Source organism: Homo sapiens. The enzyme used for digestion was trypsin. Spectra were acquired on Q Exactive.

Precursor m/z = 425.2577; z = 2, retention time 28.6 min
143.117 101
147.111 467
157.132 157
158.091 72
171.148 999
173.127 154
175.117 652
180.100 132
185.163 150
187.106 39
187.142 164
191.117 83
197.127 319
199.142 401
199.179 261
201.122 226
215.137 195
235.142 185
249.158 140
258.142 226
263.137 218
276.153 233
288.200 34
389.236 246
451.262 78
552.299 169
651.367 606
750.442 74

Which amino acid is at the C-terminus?
Lysine, symbol K.

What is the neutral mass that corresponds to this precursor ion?
848.501 Da [(m/z − 1.00728) × 2].

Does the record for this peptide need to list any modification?
Yes. The peptide carries the following: deamidation on Q6.

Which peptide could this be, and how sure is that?
- VVVYLQ(+0.98)K, secure

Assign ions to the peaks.
171.148 a2, 651.367 y5, 147.111 y1, 199.142 b2, 389.236 y3, 276.153 y2, 258.142 y2-H2O, 263.137 internal VY, 235.142 internal VY-CO, 552.299 y4

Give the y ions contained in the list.
y1, y2, y3, y4 and y5.